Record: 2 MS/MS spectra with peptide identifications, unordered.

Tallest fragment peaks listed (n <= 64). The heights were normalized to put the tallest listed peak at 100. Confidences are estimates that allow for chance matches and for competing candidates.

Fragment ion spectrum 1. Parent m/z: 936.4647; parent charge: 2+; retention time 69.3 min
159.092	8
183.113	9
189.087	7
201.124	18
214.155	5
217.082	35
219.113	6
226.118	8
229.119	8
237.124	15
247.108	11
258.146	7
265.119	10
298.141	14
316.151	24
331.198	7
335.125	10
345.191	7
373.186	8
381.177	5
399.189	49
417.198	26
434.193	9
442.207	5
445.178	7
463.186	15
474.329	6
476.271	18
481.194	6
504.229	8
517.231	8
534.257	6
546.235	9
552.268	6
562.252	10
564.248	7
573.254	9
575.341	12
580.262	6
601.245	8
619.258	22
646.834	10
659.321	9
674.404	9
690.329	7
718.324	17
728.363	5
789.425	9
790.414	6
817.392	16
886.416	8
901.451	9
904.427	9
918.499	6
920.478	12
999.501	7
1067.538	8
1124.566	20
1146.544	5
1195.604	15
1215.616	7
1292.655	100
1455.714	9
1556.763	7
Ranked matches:
- TDVTYPAGFMDVVSIEK, probability 0.99
Peaks accounted for: 1292.655 is y12; 399.189 is b4-H2O; 217.082 is b2; 417.198 is b4; 316.151 is b3; 619.258 is int PAGFMD; 1124.566 is y10; 201.124 is int VT; 476.271 is y4; 237.124 is int TY-CO; 1195.604 is y11; 298.141 is b3-H2O; 920.478 is y8; 575.341 is y5; 247.108 is int TY-H2O; 265.119 is int TY; 646.834 is y12^2+; 562.252 is b5-H2O; 183.113 is int VT-H2O; 674.404 is y6; 1455.714 is y13; 226.118 is int PAG; 373.186 is int PAGF; 504.229 is int PAGFM; 1067.538 is y9; 1556.763 is y14; 189.087 is a2; 258.146 is y2-H2O; 552.268 is a5; 580.262 is b5; 728.363 is y13^2+

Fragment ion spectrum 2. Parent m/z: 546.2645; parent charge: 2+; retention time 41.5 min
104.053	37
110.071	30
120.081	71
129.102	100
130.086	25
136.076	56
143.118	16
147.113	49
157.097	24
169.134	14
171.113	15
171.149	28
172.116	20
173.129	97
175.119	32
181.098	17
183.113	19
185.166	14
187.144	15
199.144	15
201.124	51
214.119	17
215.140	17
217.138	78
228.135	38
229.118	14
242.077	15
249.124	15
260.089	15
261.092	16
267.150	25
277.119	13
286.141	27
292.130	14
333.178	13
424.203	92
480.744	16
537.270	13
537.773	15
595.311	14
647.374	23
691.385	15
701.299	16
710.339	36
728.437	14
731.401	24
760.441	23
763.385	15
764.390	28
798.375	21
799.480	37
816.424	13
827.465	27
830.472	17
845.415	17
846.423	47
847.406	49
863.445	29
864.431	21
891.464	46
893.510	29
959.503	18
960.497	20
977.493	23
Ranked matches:
- MLHDYIGDK, probability 0.85
Peaks accounted for: 129.102 is y1-H2O; 424.203 is y7^2+; 217.138 is a2; 136.076 is Imm-Y; 147.113 is y1; 847.406 is y7; 104.053 is Imm-M; 710.339 is y6; 110.071 is Imm-H; 286.141 is int IGD; 130.086 is y1-NH3; 960.497 is y8; 480.744 is y8^2+; 595.311 is y5

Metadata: Cleavage enzyme: trypsin. Instrument | Orbitrap Fusion Lumos.